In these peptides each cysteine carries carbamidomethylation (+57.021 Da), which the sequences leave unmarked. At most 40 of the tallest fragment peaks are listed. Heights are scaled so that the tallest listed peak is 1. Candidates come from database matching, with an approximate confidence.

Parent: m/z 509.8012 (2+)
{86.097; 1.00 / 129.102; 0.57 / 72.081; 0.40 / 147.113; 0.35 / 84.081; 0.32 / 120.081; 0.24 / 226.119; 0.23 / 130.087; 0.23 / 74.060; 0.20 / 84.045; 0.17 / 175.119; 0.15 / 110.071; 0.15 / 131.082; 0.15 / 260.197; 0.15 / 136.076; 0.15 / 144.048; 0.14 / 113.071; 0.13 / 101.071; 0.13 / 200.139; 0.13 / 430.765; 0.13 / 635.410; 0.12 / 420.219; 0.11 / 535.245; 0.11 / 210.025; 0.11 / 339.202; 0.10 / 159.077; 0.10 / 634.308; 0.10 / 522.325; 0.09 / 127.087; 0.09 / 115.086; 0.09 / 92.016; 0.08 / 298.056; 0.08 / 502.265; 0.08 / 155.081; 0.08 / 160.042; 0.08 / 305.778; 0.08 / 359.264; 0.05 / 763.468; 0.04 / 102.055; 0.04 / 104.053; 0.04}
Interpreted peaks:
y1 +K 147.113
y2 +L 260.197
y3 +V 359.264
y4 +Y 522.325
y5 +L 635.410
y6 +Q 763.468
y7^2 +P 430.765
b2 +TG 159.077
y1-H2O 129.102
y1-NH3 130.087
a1 74.060
a2 131.082
internal-GP-CO 127.087
internal-GP 155.081
internal-PQ 226.119
internal-PQL 339.202
internal-PQLY 502.265
imm V 72.081
imm Q-NH3 84.045
imm K-NH3 84.081
imm L/I 86.097
imm Q 101.071
imm Y 136.076
Ranking:
1) TGPQLYVLK (prob. 99%)
Modified residues: none
Precursor error: +1.9 ppm
Explained intensity: 73%
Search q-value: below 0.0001
Residues the ladder does not order: T1-G2

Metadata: The sample was sourced from Toxoplasma gondii RH. Conditions of this sample: strain: RH; material: tachyzoites (purified from human foreskin fibroblasts); treatment: biotin 160 µM; time: 18 h; medium: D10 medium on human foreskin fibroblasts; extract: streptavidin pull-down of biotinylated proteins, on-bead trypsin digest. Proteins were digested with trypsin. MS/MS acquired on Q Exactive.